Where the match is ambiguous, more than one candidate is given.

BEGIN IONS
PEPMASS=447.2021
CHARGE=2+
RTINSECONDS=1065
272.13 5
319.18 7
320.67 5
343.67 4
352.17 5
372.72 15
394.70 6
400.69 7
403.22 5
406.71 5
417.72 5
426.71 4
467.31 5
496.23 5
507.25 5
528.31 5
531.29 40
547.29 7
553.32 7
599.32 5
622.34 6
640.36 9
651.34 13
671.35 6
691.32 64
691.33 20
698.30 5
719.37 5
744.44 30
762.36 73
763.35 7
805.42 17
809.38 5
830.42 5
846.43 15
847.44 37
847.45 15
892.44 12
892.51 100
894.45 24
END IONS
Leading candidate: MAC(+57.02)VQER
Reliability: high, 95%
Not ruled out: -
Modified residues: carbamidomethylation on C3; Monoisotopic mass: 892.3895 Da; Matched intensity: 29%; Bonds covered: 3 of 6; Protein's organism: Chryseobacterium nematophagum; Measured neutral mass: 892.390 Da
What each peak is: 531.29 y4 | 691.32 y5 | 762.36 y6

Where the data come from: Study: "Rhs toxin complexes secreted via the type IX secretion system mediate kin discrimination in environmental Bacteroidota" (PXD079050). The sample was obtained from Chryseobacterium nematophagum. The peptides come from proteins digested with trypsin. The data come from timsTOF HT.